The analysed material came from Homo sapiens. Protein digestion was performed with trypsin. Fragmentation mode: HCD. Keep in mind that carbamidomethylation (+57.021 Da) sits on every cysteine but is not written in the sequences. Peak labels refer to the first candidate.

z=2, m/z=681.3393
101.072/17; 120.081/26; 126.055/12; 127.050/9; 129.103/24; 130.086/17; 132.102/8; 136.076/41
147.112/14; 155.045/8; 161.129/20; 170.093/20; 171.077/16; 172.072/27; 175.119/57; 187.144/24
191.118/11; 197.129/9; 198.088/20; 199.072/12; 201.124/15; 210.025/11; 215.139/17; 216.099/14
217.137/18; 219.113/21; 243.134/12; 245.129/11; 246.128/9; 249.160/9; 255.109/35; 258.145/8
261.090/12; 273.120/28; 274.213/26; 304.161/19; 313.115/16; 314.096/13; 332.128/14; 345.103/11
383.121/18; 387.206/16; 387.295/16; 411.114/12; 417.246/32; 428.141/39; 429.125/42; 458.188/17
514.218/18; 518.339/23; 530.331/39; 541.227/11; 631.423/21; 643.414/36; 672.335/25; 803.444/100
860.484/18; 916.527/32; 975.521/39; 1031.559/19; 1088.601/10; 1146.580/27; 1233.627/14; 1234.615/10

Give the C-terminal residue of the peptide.
Arginine (R).

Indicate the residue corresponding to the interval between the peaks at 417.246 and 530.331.
The peaks are 113.085 apart, matching leucine or isoleucine (L/I) with residue mass 113.084.

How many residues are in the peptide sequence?
11 residues in total.

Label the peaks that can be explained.
y1 (175.119), y2 (304.161), y3 (417.246), y4 (530.331), y5 (643.414), y6 (803.444), y7 (916.527), y8 (1031.559), y9 (1146.580), y10 (1233.627), b2 (216.099), b2-H2O (198.088), b2-NH3 (199.072), b3-H2O (313.115), b3-NH3 (314.096), b4-H2O (428.141), b4-NH3 (429.125), b5-H2O (541.227), a1 (101.072), p-H2O++ (672.335), int. LE-CO (215.139), int. LE (243.134), int. ICL (387.206)

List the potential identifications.
QSDDICLLLER
Probability correct: 0.99

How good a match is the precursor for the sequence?
The computed m/z is 681.3401; the error is therefore -1.2 ppm.

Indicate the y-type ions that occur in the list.
y1, y2, y3, y4, y5, y6, y7, y8, y9 and y10.

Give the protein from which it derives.
Dynein regulatory complex protein 1 (DRC1, Q96MC2), residues 196 to 206.